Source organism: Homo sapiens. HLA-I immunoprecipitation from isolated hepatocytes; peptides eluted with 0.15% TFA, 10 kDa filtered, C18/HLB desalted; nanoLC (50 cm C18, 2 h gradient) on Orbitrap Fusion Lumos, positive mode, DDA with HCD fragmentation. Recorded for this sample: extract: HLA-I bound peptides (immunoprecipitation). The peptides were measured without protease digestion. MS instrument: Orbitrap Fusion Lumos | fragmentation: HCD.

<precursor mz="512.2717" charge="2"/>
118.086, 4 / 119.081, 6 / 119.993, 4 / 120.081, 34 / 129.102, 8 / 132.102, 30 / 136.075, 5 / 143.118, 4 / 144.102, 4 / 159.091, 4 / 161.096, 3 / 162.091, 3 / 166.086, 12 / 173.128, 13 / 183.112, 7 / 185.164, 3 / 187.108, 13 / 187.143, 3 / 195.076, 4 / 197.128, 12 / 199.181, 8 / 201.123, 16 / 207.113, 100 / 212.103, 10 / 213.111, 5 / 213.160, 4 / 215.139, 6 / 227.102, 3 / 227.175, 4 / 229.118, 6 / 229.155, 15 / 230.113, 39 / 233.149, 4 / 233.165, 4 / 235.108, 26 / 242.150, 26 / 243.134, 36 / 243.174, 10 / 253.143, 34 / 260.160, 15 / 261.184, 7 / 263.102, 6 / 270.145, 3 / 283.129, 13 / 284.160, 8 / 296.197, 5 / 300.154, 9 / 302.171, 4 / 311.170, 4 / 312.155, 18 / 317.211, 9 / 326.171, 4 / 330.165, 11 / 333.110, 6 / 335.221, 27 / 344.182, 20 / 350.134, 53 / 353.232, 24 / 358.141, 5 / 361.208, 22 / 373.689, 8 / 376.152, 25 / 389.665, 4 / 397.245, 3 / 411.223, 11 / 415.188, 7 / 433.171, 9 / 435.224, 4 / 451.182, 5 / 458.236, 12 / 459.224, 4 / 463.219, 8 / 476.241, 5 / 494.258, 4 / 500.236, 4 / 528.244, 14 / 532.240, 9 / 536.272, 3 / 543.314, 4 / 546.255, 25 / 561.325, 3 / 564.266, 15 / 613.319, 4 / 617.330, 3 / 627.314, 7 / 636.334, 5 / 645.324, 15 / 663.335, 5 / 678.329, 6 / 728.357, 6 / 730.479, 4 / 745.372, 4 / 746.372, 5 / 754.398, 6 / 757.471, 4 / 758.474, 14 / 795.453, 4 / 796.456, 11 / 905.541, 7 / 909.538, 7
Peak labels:
ion	m/z
imm F	120.08
y1+	132.10
a2+	207.11
b2+	235.11
y2-H2O+	242.15
y2-NH3+	243.13
y2+	260.16
int. TVT-H2O	284.16
int. TVT	302.17
int. DLT-H2O	312.16
int. DLT	330.17
y3-NH3+	344.18
b3+	350.13
y3+	361.21
a4+	435.22
b4+	463.22
a5+	536.27
y5-H2O+	543.31
b5-H2O+	546.26
y5+	561.33
b5+	564.27
b6-H2O+	645.32
b6+	663.34
b7-H2O+	746.37
Putative IDs:
- SFDLTVTQL (99%)
Mods: none; Monoisotopic mass: 1022.5284 Da; Backbone bonds with an ion: 7 of 8; Source protein: Ferroportin (SLC40A1, Q9NP59)